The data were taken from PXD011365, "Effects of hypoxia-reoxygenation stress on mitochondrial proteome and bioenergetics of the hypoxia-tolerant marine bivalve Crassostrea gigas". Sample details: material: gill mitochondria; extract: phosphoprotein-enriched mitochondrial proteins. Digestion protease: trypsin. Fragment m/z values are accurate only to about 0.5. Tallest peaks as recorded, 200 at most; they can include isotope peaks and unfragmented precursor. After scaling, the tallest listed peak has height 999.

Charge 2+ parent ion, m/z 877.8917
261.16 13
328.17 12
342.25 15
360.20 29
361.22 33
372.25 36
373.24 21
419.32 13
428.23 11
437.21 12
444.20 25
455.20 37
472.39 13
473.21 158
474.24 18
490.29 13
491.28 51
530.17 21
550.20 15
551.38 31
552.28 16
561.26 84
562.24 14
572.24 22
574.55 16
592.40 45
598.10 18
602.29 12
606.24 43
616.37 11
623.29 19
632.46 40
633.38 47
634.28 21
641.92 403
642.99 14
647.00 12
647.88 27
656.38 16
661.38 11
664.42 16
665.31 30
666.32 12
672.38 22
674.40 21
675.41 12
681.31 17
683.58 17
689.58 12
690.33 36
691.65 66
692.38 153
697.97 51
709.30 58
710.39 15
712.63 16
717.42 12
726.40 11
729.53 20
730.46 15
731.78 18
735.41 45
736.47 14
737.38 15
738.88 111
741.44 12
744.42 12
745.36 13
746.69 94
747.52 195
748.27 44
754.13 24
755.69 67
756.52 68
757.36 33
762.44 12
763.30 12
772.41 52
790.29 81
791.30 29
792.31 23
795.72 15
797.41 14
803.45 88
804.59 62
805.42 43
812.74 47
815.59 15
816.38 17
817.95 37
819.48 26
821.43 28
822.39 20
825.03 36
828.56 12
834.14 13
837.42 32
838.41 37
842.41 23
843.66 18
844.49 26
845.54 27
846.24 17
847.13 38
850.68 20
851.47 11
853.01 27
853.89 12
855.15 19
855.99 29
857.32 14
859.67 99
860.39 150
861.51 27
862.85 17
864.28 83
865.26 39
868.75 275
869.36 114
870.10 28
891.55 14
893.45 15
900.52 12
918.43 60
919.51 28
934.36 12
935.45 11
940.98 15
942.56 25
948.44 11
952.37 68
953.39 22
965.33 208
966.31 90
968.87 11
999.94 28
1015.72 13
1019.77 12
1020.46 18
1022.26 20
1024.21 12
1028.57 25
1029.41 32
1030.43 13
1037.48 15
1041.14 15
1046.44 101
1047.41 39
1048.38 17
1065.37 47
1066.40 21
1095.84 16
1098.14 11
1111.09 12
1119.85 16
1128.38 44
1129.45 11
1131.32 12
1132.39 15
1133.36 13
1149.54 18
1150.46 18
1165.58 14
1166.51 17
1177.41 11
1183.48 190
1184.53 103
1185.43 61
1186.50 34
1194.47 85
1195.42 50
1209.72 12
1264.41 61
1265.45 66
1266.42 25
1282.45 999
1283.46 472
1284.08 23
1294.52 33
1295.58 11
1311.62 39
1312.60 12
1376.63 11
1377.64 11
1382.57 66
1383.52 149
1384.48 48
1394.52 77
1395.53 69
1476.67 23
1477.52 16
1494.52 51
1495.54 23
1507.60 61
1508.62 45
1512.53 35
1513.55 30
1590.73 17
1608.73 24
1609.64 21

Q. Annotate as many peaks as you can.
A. 360.20 (y3 +VNK), 491.28 (y4 +M), 606.24 (y5 +D), 864.28 (y7 +EE), 965.33 (y8 +T), 1128.38 (y9 +Y), 1282.45 (y11 +PG), 641.92 (y11^2+), 1383.52 (y12 +T), 692.38 (y12^2+), 1512.53 (y13 +E), 790.29 (b7), 1264.41 (b11), 1395.53 (b12 +M), 1608.73 (b14 +VN), 1265.45 (y11-NH3), 455.20 (b4-H2O), 473.21 (b4 or y4-H2O), 868.75 (parent-H2O^2+), 791.30 (b7 13C), 865.26 (y7 13C), 966.31 (y8 13C), 1129.45 (y9 13C), 1266.42 (y11-NH3 13C), 1283.46 (y11 13C), 1384.48 (y12 13C), 1513.55 (y13 13C), 1609.64 (b14 13C)

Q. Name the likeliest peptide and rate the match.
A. LEETPGYTEEDMVNK - 99%

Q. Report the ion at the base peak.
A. Ion y11 is the peak at m/z 1282.45: the last 11 residues (PGYTEEDMVNK), charge 1+.

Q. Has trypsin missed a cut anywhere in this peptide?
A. None present.

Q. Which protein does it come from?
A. Adenylate kinase 8 (A0A8W8KZ58), residues 204 to 218; it is shared, with other genes numbering 2.